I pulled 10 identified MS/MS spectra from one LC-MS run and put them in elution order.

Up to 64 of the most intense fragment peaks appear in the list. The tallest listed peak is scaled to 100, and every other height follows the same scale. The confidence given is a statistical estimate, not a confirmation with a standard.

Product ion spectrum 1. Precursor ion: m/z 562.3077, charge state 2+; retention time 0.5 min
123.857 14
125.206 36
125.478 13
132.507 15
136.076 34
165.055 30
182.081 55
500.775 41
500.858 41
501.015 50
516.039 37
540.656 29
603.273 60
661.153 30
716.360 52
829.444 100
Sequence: VTGTASAAGLLY (90%) or DPFKDIILY (5%)
The evidence is split between these peptides.
Peak labels for the first candidate:
m/z 182.081: y(1)
m/z 716.360: b(9)
m/z 829.444: b(10)
m/z 136.076: imm(Y)

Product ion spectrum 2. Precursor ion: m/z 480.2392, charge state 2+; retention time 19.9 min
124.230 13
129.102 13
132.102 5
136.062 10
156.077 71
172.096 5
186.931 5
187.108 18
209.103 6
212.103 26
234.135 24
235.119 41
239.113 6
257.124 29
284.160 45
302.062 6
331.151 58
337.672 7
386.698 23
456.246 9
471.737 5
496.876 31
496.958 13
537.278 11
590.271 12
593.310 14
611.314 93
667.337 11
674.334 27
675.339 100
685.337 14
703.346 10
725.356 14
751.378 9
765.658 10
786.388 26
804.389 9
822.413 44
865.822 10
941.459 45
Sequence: HPNPGSITH (99%)
Peak labels:
m/z 156.077: y(1)
m/z 257.124: y(2)
m/z 611.314: y(6)
m/z 725.356: y(7)
m/z 822.413: y(8)
m/z 235.119: b(2)
m/z 590.271: b(6)
m/z 703.346: b(7)
m/z 239.113: y(2)-H2O
m/z 331.151: b(3)-H2O
m/z 685.337: b(7)-H2O
m/z 786.388: b(8)-H2O
m/z 212.103: PN internal
m/z 456.246: PGSIT internal

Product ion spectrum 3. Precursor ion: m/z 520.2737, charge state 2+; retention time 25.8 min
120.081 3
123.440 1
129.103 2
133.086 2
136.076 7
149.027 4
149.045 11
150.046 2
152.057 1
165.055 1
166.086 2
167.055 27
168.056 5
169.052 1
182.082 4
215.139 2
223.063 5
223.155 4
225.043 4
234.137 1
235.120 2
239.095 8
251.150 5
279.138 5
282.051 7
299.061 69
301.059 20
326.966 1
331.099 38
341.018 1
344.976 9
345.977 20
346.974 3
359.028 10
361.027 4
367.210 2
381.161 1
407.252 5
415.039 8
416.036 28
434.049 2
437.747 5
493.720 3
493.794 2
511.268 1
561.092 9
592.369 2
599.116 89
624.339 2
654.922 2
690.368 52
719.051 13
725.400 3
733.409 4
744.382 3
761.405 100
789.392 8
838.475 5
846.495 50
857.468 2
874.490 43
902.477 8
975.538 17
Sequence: HLRPADAIM[Oxidation] (99%)
Peak labels:
m/z 279.138: y(2)
m/z 789.392: y(7)
m/z 902.477: y(8)
m/z 251.150: b(2)
m/z 407.252: b(3)
m/z 690.368: b(6)
m/z 761.405: b(7)
m/z 874.490: b(8)
m/z 437.747: b(8) 2+
m/z 215.139: y(2)-CH4SO
m/z 838.475: y(8)-CH4SO
m/z 744.382: b(7)-NH3
m/z 857.468: b(8)-NH3
m/z 223.155: a(2)
m/z 733.409: a(7)
m/z 846.495: a(8)
m/z 511.268: parent-H2O 2+

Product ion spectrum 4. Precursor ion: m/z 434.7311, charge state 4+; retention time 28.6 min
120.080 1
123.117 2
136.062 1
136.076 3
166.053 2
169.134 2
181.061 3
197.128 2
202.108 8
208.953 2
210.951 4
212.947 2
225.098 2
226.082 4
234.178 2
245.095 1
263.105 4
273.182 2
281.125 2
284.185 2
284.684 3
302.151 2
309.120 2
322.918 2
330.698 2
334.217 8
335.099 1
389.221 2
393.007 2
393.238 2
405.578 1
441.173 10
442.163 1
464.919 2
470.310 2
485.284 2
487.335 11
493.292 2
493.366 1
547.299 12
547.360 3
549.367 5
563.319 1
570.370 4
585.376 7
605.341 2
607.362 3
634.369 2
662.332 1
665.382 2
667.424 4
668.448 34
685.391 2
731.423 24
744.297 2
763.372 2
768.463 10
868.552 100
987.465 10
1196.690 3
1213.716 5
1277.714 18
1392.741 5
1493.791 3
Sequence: QNTDYRLNPM[Oxidation]LRKA (90%)
Peak labels:
m/z 487.335: y(4)
m/z 634.369: y(5)
m/z 731.423: y(6)
m/z 1277.714: y(10)
m/z 1392.741: y(11)
m/z 464.919: y(11) 3+
m/z 1493.791: y(12)
m/z 470.310: y(4)-NH3
m/z 570.370: y(5)-CH4SO
m/z 667.424: y(6)-CH4SO
m/z 1213.716: y(10)-CH4SO
m/z 225.098: b(2)-H2O
m/z 226.082: b(2)-NH3
m/z 441.173: b(4)-H2O
m/z 987.465: b(8)-H2O
m/z 547.299: YRLN internal
m/z 136.076: imm(Y)

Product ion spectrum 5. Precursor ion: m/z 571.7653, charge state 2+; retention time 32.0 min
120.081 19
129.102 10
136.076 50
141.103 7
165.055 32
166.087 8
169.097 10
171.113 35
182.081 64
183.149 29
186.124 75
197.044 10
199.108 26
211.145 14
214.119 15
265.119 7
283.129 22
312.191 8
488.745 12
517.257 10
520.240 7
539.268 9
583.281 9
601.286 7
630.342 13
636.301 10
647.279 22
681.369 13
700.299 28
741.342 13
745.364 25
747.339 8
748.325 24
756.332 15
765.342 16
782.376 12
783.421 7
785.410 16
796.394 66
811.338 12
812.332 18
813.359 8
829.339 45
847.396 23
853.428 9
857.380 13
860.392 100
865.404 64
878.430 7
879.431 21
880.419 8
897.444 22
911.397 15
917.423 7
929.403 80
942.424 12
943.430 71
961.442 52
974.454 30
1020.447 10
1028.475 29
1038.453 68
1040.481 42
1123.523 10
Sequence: NVM[Oxidation]RLDDTY (99%)
Peak labels:
m/z 182.081: y(1)
m/z 283.129: y(2)
m/z 782.376: y(6)
m/z 929.403: y(7)
m/z 1028.475: y(8)
m/z 214.119: b(2)
m/z 517.257: b(4)
m/z 630.342: b(5)
m/z 745.364: b(6)
m/z 860.392: b(7)
m/z 961.442: b(8)
m/z 265.119: y(2)-H2O
m/z 765.342: y(6)-NH3
m/z 865.404: y(7)-CH4SO
m/z 911.397: y(7)-H2O
m/z 681.369: b(6)-CH4SO
m/z 796.394: b(7)-CH4SO
m/z 897.444: b(8)-CH4SO
m/z 943.430: b(8)-H2O
m/z 186.124: a(2)
m/z 136.076: imm(Y)

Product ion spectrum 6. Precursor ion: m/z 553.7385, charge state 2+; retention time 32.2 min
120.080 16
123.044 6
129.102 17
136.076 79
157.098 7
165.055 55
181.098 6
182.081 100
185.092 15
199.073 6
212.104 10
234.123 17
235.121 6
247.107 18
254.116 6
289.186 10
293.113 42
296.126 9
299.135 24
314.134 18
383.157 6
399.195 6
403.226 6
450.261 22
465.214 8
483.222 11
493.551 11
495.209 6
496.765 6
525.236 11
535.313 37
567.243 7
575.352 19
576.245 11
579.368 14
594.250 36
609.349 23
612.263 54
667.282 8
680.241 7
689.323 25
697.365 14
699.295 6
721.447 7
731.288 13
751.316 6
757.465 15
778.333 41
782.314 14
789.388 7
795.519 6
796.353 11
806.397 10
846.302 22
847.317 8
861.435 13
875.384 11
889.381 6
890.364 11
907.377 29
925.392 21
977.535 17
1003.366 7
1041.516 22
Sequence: SPEPNSPSEY (98%)
Peak labels:
m/z 182.081: y(1)
m/z 495.209: y(4)
m/z 185.092: b(2)
m/z 314.134: b(3)
m/z 525.236: b(5)
m/z 612.263: b(6)
m/z 796.353: b(8)
m/z 925.392: b(9)
m/z 293.113: y(2)-H2O
m/z 296.126: b(3)-H2O
m/z 594.250: b(6)-H2O
m/z 778.333: b(8)-H2O
m/z 907.377: b(9)-H2O
m/z 157.098: a(2)
m/z 212.104: PN internal
m/z 299.135: PNS internal
m/z 483.222: PNSPS internal
m/z 136.076: imm(Y)

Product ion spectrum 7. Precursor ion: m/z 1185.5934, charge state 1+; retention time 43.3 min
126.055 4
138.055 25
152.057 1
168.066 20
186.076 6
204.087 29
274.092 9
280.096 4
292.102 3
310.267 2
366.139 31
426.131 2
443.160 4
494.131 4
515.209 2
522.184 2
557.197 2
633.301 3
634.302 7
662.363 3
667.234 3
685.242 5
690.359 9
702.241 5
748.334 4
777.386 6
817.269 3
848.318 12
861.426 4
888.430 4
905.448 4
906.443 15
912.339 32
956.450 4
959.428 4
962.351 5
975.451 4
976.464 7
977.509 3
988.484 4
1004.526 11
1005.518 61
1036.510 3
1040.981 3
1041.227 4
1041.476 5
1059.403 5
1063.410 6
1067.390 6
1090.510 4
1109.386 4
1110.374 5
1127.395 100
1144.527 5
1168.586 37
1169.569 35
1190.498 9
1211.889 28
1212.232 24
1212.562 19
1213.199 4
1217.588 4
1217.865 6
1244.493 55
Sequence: LPDLNHSQVY (90%)
Peak labels:
m/z 633.301: y(5)
m/z 975.451: y(8)
m/z 690.359: b(6)
m/z 777.386: b(7)
m/z 905.448: b(8)
m/z 1004.526: b(9)
m/z 888.430: b(8)-NH3
m/z 662.363: a(6)

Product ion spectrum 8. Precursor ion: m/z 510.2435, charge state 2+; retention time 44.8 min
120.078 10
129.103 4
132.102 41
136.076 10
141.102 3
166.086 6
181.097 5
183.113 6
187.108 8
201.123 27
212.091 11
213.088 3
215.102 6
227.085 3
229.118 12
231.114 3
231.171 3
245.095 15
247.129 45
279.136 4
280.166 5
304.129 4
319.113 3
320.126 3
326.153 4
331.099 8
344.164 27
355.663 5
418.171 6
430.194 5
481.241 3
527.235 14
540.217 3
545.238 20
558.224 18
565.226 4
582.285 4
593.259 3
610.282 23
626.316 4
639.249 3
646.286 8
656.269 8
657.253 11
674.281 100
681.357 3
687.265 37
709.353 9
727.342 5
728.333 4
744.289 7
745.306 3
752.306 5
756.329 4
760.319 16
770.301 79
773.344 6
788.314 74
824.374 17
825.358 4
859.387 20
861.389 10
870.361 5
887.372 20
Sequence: M[Oxidation]PVSNEVDL (99%)
Peak labels:
m/z 132.102: y(1)
m/z 247.129: y(2)
m/z 245.095: b(2)
m/z 344.164: b(3)
m/z 545.238: b(5)
m/z 674.281: b(6)
m/z 773.344: b(7)
m/z 229.118: y(2)-H2O
m/z 181.097: b(2)-CH4SO
m/z 227.085: b(2)-H2O
m/z 280.166: b(3)-CH4SO
m/z 326.153: b(3)-H2O
m/z 481.241: b(5)-CH4SO
m/z 610.282: b(6)-CH4SO
m/z 656.269: b(6)-H2O
m/z 657.253: b(6)-NH3
m/z 709.353: b(7)-CH4SO
m/z 756.329: b(7)-NH3
m/z 824.374: b(8)-CH4SO
m/z 870.361: b(8)-H2O
m/z 646.286: a(6)
m/z 430.194: VSNE internal
m/z 626.316: PVSNEV internal

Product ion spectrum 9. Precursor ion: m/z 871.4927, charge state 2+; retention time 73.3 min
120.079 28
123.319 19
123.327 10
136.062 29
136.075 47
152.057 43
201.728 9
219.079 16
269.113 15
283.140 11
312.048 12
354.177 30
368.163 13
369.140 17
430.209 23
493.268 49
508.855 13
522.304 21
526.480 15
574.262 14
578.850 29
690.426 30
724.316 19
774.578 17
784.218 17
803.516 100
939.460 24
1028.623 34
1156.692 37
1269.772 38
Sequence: LLLVHNLPQQLFGYS (90%)
Peak labels:
m/z 269.113: y(2)
m/z 939.460: y(8)
m/z 690.426: b(6)
m/z 803.516: b(7)
m/z 1028.623: b(9)
m/z 1156.692: b(10)
m/z 578.850: b(10) 2+
m/z 1269.772: b(11)
m/z 354.177: PQQ internal
m/z 368.163: FGY internal
m/z 120.079: imm(F)
m/z 136.075: imm(Y)

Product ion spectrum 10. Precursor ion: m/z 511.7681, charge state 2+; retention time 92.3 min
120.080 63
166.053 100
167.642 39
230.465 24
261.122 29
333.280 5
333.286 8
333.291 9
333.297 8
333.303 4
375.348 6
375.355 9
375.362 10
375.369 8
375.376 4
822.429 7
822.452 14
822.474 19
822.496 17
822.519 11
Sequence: YPVLLDGVM[Oxidation] (90%)
Peak labels:
m/z 166.053: y(1)
m/z 261.122: b(2)

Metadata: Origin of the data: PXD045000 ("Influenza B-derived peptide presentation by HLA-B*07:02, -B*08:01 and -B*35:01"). Source organism: Homo sapiens. Sample preparation did not include digestion with a protease. Instrument = Q Exactive.